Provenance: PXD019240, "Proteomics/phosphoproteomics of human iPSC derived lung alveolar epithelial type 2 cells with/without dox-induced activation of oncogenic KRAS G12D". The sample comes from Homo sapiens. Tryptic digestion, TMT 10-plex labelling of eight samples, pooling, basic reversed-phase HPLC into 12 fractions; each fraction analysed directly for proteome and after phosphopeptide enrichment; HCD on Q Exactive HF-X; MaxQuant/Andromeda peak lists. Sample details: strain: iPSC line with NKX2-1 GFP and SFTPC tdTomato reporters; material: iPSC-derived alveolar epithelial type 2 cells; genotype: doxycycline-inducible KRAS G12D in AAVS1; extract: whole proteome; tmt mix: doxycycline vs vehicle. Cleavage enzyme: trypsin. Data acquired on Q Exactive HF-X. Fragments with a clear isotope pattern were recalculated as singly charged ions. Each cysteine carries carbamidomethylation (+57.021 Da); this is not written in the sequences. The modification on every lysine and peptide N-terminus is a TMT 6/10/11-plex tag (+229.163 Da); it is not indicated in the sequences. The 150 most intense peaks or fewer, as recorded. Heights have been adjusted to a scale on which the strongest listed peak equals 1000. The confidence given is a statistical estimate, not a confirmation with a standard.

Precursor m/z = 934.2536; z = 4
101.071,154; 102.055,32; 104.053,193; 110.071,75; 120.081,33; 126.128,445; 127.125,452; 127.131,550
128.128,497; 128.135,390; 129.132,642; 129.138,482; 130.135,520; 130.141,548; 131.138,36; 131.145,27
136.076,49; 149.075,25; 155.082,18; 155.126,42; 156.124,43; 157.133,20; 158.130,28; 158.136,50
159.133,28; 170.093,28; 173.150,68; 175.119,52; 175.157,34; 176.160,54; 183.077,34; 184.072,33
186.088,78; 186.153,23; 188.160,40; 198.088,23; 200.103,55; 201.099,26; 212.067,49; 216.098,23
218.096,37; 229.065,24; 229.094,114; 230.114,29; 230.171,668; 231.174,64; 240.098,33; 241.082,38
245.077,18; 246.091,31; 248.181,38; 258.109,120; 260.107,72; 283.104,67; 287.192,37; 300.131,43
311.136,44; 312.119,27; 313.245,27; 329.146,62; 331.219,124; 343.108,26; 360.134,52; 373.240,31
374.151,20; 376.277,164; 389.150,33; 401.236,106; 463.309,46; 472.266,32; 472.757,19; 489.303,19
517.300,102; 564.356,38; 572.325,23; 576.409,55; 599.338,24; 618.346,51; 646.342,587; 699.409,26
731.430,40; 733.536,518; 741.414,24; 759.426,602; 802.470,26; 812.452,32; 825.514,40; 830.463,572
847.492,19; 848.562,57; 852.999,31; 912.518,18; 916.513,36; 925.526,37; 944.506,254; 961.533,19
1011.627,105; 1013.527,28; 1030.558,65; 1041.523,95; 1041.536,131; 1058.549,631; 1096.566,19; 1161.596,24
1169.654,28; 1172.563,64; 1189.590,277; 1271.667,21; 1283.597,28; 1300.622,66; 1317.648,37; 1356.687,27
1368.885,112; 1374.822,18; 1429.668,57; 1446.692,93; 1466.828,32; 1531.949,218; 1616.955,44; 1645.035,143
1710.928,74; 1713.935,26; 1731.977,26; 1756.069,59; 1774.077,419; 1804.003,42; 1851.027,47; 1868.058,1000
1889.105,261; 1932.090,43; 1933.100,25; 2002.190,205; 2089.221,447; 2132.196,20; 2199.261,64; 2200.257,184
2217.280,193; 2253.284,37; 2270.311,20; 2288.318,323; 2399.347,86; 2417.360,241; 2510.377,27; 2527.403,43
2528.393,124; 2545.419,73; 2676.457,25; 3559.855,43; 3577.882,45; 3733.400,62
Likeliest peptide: TWELANNMQEAQSIDEIYKYDKK [near certain]
Modifications: only the fixed ones; Formula: C156[13C]16H269N35[15N]4O50S; Calculated monoisotopic mass: 3732.9844 Da; Intensity explained: 81%; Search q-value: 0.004; Source protein: COP9 signalosome complex subunit 5 (COPS5, Q92905); Species: Homo sapiens
Explained peaks: tag ion 230.171 | reporter ion 129.132 | b7 1058.549 | b4 759.426 | b3 646.342 | b5 830.463 | reporter ion 127.131 | reporter ion 130.141 | reporter ion 130.135 | y2 733.536 | reporter ion 128.128 | reporter ion 129.138 | reporter ion 127.125 | y11 2089.221 | reporter ion 126.128 | y8 1774.077 | reporter ion 128.135 | y13 2288.318 | b8 1189.590 | y9 1889.105 | b6 944.506 | y14 2417.360 | y6 1531.949 | y10 2002.190 | y12 2217.280 | immonium M 104.053 | y12-NH3 2200.257 | y1 376.277 | immonium Q 101.071 | y7 1645.035 | b1 331.219 | y15-NH3 2528.393 | int. QE 258.109 | int. NN 229.094 | y5 1368.885 | y4 1011.627 | b2 517.300 | b7-NH3 1041.523 | b10 1446.692 | y14-H2O 2399.347 | int. AN 186.088 | y15 2545.419 | int. MQ 260.107 | b9-NH3 1300.622 | a7 1030.558 | b8-NH3 1172.563 | tag ion isotope 231.174 | y12-H2O 2199.261 | int. QEA 329.146 | y8-H2O 1756.069 | b10-NH3 1429.668 | y3 848.562 | int. AQ 200.103 | int. NNM 360.134 | a3 618.346 | immonium Y 136.076 | int. QEA-H2O 311.136 | y15-H2O 2527.403 | int. ANN 300.131 | a4 731.430 | b9 1317.648 | int. NM-CO 218.096 | reporter ion 131.138 | a6 916.513 | int. QE-H2O 240.098 | int. MQE 389.150 | b5-H2O 812.452 | immonium E 102.055 | int. NM 246.091 | int. QE-CO 230.114 | reporter ion 131.145 | a5 802.470 | int. NN-CO 201.099 | y16 2676.457 | a8 1161.596 | b4-H2O 741.414 | int. QS 216.098 | int. QS-H2O 198.088 | y13-H2O 2270.311 | int. NMQ 374.151 | a2 489.303 | int. DE 245.077